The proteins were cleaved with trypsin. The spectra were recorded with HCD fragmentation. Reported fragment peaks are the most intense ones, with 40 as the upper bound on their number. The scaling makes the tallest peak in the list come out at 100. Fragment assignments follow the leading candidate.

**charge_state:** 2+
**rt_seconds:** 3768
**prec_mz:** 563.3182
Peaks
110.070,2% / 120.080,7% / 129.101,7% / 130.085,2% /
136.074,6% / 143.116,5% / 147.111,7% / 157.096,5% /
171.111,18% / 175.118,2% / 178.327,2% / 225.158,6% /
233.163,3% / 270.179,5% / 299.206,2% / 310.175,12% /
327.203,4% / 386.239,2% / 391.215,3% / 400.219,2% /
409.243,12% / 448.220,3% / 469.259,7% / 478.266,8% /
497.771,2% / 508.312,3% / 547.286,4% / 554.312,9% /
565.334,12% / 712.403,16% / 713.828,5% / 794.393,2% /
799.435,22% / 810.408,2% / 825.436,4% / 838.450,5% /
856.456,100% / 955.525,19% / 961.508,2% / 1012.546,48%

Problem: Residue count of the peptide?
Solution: It contains 11 residues.

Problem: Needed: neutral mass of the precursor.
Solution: Mass (neutral) 1124.622 Da, computed as (m/z − 1.00728) × 2.

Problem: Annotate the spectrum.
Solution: 147.111 [y1 +K]; 310.175 [y2 +Y]; 409.243 [y3 +V]; 508.312 [y4 +V]; 565.334 [y5 +G]; 712.403 [y6 +F]; 799.435 [y7 +S]; 400.219 [y7++]; 856.456 [y8 +G]; 955.525 [y9 +V]; 478.266 [y9++]; 1012.546 [y10 +G]; 171.111 [b2 +LG]; 270.179 [b3 +V]; 327.203 [b4 +G]; 129.101 [y1-H2O]; 130.085 [y1-NH3]; 391.215 [y7-H2O++]; 838.450 [y8-H2O]; 469.259 [y9-H2O++]; 497.771 [y10-H2O++]; 961.508 [b10-H2O]; 143.116 [a2]; 299.206 [a4]; 554.312 [precursor-H2O++]; 157.096 [int. GV]; 120.080 [immonium F]; 136.074 [immonium Y]

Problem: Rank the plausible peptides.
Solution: LGVGSFGVVYK
Certainty: 99%
Next best: nothing close

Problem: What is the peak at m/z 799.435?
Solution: The ion y7 gives the peak at m/z 799.435; it corresponds to the last 7 residues (SFGVVYK), charge 1+.

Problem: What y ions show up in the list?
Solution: y1, y2, y3, y4, y5, y6, y7, y8, y9 and y10.